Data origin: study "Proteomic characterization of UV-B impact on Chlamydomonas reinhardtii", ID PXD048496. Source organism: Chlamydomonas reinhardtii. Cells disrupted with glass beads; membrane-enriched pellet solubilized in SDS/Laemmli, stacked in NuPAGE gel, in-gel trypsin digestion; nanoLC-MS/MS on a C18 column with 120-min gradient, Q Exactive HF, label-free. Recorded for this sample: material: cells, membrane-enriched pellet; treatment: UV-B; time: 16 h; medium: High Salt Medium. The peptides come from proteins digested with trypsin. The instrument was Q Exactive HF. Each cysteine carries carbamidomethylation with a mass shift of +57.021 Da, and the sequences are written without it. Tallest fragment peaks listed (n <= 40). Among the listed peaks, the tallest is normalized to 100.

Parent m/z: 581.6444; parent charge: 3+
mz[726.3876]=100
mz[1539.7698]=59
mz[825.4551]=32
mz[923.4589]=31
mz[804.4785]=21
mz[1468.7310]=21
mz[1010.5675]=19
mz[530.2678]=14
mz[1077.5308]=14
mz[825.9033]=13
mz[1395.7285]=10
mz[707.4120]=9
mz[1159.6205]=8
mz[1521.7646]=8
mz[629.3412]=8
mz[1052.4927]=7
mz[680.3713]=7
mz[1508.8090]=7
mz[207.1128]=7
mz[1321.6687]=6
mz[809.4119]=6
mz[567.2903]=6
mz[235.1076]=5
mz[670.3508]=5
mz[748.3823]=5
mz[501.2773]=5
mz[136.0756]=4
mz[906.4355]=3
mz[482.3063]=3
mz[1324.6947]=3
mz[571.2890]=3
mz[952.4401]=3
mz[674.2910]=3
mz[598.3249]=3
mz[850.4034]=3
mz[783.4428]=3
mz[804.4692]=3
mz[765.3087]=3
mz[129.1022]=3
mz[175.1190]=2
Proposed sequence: AYLAENAGKVPVGSNPR, probability 99%
Mods: none
Calculated mass: 1741.9111 Da
Matched intensity: 46%
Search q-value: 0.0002
Protein: Large ribosomal subunit protein bL28c (CHLRE_06g265800v5, A8HWS8)
Location: 121-137
Organism: Chlamydomonas reinhardtii
Peak labels: 136.0756: imm(Y) | 175.1190: y1 | 207.1128: a2 | 235.1076: b2 | 530.2678: y5 | 598.3249: y12^2 | 629.3412: y6 | 670.3508: b14-18^2 | 726.3876: y7 | 825.4551: y8 | 1010.5675: y10 | 1324.6947: y13 | 1395.7285: y14 | 1508.8090: y15